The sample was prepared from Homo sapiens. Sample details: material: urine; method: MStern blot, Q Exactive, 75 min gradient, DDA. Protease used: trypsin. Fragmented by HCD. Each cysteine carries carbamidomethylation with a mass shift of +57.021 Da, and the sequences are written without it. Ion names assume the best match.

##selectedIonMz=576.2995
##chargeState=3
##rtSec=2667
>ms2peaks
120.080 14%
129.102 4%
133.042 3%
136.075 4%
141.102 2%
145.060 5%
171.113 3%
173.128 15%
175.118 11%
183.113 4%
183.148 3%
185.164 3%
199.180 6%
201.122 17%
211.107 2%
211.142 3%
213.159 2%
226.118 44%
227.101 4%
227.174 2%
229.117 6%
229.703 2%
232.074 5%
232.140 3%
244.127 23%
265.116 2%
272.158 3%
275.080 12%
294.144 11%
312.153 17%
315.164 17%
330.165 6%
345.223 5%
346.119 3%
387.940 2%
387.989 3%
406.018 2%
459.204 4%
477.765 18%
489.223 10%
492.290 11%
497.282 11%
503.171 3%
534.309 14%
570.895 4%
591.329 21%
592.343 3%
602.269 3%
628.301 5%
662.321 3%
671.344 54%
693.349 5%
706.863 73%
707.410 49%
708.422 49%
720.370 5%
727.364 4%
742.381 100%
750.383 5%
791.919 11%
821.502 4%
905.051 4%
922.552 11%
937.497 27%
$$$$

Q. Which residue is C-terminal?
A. R, arginine.

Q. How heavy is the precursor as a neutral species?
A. It is 1725.877 Da, since (m/z − 1.00728) × 3 gives that value.

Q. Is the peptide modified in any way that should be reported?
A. Yes. Modification list: carbamylation on the N-terminus.

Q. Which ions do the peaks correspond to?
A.
175.118 → y1 +R
489.223 → y4 +GPC
477.765 → y8(2+)
534.309 → y9(2+) +L
591.329 → y10(2+) +N
671.344 → y11(2+) +C
706.863 → y12(2+) +A
742.381 → y13(2+) +A
791.919 → y14(2+) +V
145.060 → b1 +(+43.01)-T
244.127 → b2 +V
315.164 → b3 +A
628.301 → y5-NH3
727.364 → y6-NH3
937.497 → y8-NH3
226.118 → b2-H2O
171.113 → internal VA
183.148 → internal LP-CO
185.164 → internal IV-CO
211.142 → internal LP
213.159 → internal IV
232.074 → internal AC
275.080 → internal CN
346.119 → internal ACN
133.042 → immonium C(cam)

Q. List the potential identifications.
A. (+43.01)-TVAACNLPIVRGPCR (0.99)

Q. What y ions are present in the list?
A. y1, y4, y8, y9, y10, y11, y12, y13 and y14.